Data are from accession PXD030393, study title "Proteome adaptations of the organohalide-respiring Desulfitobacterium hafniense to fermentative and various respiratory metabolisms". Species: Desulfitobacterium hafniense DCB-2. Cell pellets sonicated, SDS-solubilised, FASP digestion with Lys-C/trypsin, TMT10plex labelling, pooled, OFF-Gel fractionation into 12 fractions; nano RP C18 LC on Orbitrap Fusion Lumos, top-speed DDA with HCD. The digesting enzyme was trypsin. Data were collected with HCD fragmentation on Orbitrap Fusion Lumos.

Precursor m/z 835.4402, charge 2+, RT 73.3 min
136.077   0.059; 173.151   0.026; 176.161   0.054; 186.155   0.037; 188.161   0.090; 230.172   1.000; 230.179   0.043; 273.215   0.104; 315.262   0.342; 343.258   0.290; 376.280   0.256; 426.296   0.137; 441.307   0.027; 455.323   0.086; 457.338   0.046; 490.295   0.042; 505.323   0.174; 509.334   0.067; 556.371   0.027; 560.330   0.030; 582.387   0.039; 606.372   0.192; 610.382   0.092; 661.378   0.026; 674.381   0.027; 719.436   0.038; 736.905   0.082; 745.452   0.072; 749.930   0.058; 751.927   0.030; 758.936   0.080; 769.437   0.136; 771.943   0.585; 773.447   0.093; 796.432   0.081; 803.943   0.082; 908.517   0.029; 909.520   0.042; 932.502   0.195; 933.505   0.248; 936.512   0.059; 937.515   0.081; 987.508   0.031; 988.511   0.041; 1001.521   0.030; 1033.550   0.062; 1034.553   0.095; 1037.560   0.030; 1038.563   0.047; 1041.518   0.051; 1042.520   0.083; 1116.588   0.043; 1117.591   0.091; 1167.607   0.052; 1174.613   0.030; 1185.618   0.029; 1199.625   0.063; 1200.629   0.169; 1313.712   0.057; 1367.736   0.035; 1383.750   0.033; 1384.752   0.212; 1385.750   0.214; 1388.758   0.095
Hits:
1. [TMT6plex]-LM[Oxidation]M[Oxidation]TYYTEK[TMT6plex] - very high, 99%
Modified residues: a TMT 6/10/11-plex tag on the N-terminus, oxidation on M2, oxidation on M3 and a TMT 6/10/11-plex tag on K9
Calculated monoisotopic mass: 1668.8509 Da
Bonds covered: 8 of 8
Organism: Desulfitobacterium hafniense
Stretches of unproven order: none
Matched peaks:
376.280	y1
505.323	y2
606.372	y3
769.437	y4
932.502	y5
1033.550	y6
343.258	b1
490.295	b2
1116.588	y7-CH4SO
426.296	b2-CH4SO
674.381	b4-CH4SO
315.262	a1
136.077	imm Y
230.172	cleaved tag